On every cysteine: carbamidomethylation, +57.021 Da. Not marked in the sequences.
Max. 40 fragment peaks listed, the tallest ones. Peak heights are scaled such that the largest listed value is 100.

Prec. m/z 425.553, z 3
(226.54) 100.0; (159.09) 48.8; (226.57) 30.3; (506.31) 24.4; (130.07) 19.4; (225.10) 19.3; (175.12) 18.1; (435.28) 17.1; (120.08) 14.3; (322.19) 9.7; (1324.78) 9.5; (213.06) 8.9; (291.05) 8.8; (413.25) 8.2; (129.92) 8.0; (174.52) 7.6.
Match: SHWTAWALFR
ID confidence: 99%
Next best: none
Modifications: none
Calculated monoisotopic mass: 1273.6356 Da
Share of listed intensity explained: 43%
Bonds covered: 5 of 9
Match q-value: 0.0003
From protein: Alpha-galactosidase (FOMPIDRAFT_53872, S8FVU1)
Observed mass: 1273.637 Da
Assigned peaks: 120.08 is imm(F), 159.09 is imm(W), 175.12 is y1, 225.10 is b2, 322.19 is y2, 435.28 is y3, 506.31 is y4

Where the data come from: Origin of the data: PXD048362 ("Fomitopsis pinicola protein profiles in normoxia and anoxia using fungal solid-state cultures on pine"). The sample comes from Fomitopsis pinicola. The proteins underwent trypsin digestion. The mass spectrometer used for acquisition was Orbitrap Exploris 480.